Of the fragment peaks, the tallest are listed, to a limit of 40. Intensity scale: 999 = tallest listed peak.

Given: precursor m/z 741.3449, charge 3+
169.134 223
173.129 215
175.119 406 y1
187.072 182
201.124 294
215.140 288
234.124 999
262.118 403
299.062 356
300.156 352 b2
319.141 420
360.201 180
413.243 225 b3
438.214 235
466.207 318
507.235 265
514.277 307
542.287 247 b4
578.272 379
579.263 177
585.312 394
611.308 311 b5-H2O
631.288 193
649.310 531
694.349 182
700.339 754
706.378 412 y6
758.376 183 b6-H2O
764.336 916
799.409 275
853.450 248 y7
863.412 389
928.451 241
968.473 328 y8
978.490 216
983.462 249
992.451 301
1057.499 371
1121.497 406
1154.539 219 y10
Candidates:
#1 (+57.02)-IEIESFYEGEDFSETLTR	long shot, 35%

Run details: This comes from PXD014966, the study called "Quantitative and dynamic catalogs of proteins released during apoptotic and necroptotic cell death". The biological source of the sample is Homo sapiens. Recorded for this sample: time: 7 h; method: label-free. The digestion used trypsin. Precursor fragmentation: HCD.